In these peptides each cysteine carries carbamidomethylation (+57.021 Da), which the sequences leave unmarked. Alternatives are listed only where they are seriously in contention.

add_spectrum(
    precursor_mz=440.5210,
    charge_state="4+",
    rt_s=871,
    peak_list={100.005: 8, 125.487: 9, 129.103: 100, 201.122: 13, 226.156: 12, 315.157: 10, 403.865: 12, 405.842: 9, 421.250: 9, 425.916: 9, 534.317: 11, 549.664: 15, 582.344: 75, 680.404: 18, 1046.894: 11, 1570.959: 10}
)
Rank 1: LSAKPVPPKPESKPRK
Reliability: very likely, 90%
Mods: none; Calculated monoisotopic mass: 1758.0516 Da; Mass error: +1.9 ppm; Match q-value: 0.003; Source protein: High mobility group nucleosome-binding domain-containing protein 3 (Hmgn3, Q9DCB1); Measured neutral mass: 1758.055 Da; Stretches of unproven order: L1-S2, A3-V6, P7-K9, P10-K13, P14-K16
What each peak is: y(1)-H2O at 129.10, b(2) at 201.12, y(7)++ at 421.25, y(10)++ at 582.34, b(13)++ at 680.40

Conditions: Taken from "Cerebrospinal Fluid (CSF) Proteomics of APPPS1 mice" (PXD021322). In terms of species, the sample is from Mus musculus. Recorded for this sample: material: cerebrospinal fluid; time: adult. Digestion protease: trypsin. Precursors were fragmented using HCD; instrument: Q Exactive.